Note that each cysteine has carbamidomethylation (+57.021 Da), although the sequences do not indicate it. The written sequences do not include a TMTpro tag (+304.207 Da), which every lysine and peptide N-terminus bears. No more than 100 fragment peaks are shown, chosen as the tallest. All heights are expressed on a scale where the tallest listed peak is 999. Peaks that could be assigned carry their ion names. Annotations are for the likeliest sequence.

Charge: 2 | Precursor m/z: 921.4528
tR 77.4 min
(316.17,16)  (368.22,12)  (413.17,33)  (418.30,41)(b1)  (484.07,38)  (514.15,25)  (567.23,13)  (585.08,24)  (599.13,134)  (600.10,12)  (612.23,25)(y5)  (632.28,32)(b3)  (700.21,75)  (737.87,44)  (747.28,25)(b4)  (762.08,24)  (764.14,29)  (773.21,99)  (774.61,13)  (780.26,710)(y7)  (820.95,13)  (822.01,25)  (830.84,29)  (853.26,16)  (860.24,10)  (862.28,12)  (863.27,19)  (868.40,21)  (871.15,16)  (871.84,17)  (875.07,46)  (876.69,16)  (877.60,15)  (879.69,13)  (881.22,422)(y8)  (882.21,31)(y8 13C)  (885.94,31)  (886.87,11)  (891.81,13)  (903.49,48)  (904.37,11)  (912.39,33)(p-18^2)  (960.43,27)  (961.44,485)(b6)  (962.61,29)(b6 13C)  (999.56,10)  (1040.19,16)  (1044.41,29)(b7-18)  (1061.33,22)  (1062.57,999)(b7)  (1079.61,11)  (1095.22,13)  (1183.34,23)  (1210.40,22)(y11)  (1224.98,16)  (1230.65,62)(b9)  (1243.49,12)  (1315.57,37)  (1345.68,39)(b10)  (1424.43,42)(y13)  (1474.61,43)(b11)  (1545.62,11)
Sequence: LTIDDVTPADEADY - 0.99
Formula: C74[13C]7H125N15[15N]2O31; Calculated mass: 1840.8903 Da; Precursor mass error: +0.4 ppm; Intensity explained: 72%; Bond coverage: 8 of 13; Protein's organism: Homo sapiens; Observed mass: 1840.891 Da; Cleavage: one end was not made by the enzyme

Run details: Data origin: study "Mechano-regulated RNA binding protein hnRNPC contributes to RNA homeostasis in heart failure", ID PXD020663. The analysed material came from Homo sapiens. Enzymatic digestion was performed using trypsin. The peptide ions were fragmented by CID; the mass spectrometer was Orbitrap Fusion Lumos. Fragment m/z values are accurate only to about 0.5.